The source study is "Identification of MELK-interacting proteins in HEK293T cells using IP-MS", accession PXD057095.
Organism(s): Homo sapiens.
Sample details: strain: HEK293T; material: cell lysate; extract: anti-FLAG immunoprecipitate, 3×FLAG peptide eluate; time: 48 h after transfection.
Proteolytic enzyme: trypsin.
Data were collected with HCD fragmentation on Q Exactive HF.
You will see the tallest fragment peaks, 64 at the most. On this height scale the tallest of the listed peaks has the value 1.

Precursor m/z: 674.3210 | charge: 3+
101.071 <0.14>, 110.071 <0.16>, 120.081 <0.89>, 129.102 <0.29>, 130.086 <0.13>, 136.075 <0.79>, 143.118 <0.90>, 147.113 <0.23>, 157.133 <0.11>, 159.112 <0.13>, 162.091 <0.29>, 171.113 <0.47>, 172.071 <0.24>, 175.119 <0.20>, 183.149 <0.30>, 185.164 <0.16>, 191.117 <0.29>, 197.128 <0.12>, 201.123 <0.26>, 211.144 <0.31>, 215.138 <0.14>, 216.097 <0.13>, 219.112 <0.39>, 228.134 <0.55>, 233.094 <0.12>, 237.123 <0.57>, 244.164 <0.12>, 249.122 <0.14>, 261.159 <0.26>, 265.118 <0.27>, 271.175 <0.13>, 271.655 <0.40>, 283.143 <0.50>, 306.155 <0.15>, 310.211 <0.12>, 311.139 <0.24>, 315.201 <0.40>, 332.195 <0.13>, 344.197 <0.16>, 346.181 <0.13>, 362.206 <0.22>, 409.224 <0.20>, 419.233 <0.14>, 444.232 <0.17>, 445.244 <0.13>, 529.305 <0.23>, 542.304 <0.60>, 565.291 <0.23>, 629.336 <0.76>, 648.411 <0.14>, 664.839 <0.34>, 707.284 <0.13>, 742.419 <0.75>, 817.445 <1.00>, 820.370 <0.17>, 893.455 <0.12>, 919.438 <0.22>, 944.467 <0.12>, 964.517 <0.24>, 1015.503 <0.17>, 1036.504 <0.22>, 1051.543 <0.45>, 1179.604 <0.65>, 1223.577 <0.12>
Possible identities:
- GNLNFTC[Carbamidomethyl]DGNSVISPVGNR: 90%
Theoretical neutral mass: 2019.9432 Da
Error: -1.0 ppm
Intensity explained: 21%
Backbone bonds with an ion: 6 of 18
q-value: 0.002
Protein match: Periodic tryptophan protein 2 homolog (PWP2, Q15269)
Protein positions: 18-36
Taxon: Homo sapiens
Residues whose order the peaks leave open: G1-N2, L3-V12, P15-V16, G17-N18
Annotated peaks: imm. F (120.081), y6 (629.336), y7 (742.419), y5 (542.304), y5++ (271.655), b2 (172.071), y1 (175.119), y3 (346.181)